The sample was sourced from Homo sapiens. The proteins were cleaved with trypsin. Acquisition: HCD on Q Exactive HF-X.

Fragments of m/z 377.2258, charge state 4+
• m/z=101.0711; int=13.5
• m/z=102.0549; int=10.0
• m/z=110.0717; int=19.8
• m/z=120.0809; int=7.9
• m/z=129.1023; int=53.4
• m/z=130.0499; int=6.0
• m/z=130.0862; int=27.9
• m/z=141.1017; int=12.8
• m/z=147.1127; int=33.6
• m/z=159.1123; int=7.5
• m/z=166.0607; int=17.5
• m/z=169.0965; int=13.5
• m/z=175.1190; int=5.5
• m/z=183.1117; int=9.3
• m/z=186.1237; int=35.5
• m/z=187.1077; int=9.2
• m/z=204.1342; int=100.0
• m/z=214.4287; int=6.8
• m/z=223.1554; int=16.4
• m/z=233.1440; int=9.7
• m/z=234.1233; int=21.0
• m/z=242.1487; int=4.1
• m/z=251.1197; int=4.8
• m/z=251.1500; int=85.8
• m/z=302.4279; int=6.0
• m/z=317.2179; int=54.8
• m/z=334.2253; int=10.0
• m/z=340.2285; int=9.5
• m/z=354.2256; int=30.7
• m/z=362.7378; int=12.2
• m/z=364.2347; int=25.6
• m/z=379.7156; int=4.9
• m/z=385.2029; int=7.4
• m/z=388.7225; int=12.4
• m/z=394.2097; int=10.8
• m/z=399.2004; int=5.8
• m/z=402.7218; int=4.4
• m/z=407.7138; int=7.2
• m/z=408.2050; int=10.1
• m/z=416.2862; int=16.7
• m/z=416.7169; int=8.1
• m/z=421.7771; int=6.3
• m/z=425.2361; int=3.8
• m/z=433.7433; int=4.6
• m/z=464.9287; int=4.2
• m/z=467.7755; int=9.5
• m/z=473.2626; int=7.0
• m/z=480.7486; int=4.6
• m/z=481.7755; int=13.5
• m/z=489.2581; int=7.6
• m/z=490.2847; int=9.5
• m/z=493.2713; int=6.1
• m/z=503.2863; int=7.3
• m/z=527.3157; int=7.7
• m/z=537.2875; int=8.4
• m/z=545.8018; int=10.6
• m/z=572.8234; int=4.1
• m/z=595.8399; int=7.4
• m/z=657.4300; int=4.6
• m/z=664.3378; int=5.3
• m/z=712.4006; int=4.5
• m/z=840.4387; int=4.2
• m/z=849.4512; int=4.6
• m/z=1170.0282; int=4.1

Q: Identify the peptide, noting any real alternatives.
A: {"LHLEGNK[+57.0215]LQVLGK": "good, 90%"}

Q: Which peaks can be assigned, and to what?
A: 101.07 is immonium Q, 102.05 is immonium E, 110.07 is immonium H, 129.10 is y1-H2O, 130.09 is y1-NH3, 147.11 is y1, 159.11 is y3^2+, 186.12 is y2-H2O, 187.11 is y2-NH3, 204.13 is y2, 223.16 is a2, 233.14 is b2-H2O, 242.15 is LQ internal, 251.15 is b2, 317.22 is y3, 364.23 is b3, 416.29 is y4, 416.72 is b7-NH3^2+, 421.78 is y7^2+, 425.24 is b7^2+, 464.93 is y12^3+, 473.26 is b8-NH3^2+, 481.78 is b8^2+, 493.27 is b4, 527.32 is y5-NH3, 537.29 is b9-NH3^2+, 545.80 is b9^2+, 657.43 is y6, 664.34 is b6, 849.45 is b7